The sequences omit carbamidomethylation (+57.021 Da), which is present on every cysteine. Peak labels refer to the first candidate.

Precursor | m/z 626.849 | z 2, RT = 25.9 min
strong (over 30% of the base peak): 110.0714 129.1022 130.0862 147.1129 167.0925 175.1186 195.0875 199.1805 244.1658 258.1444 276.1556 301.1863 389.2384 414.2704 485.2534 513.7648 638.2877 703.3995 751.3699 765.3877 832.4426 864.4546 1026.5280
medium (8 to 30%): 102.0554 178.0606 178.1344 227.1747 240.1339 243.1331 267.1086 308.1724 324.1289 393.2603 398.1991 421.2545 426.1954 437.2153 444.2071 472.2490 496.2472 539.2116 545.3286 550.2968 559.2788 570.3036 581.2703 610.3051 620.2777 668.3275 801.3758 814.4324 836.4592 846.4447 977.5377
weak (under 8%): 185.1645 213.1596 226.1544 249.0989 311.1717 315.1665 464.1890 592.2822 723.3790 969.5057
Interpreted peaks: 147.11 y_1 +K; 276.16 y_2 +E; 545.33 y_5 +GIV; 703.40 y_7 +GT; 832.44 y_8 +E; 969.51 y_9 +H; 485.25 y_9(2+); 1026.53 y_10 +G; 513.76 y_10(2+); 570.30 y_11(2+) +L; 227.17 b_2 +IL; 421.25 b_4 +GH; 550.30 b_5 +E; 765.39 b_8 +GTG; 977.54 b_10 +IV; 129.10 y_1-H2O; 130.09 y_1-NH3; 258.14 y_2-H2O; 814.43 y_8-H2O; 199.18 a_2; 393.26 a_4; 167.09 int. GH-CO; 185.16 int. IV-CO; 195.09 int. GH; 213.16 int. IV; 249.10 int. HE-H2O; 267.11 int. HE; 308.17 int. LGH; 324.13 int. GHE; 437.22 int. LGHE; 102.06 imm. E; 110.07 imm. H
Candidates, best first:
1. ILGHEGTGIVEK	0.90
2. ILGHEGTGVIEK	0.10
Two adjacent residues could be the other way round.
Chemical formula: C55H93N15O18
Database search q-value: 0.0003
Precursor neutral mass: 1251.683 Da
Residues whose order the peaks leave open: G6-T7, I9-V10

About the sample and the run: Sampled organism(s): Hyphomicrobium sp. MC8b. Recorded for this sample: strain: MC8b; material: cells; medium: mineral minimal medium; time: exponential phase; genome: PRJEB40967. The peptides result from digestion with trypsin. Measurements were performed with Q Exactive HF as the instrument.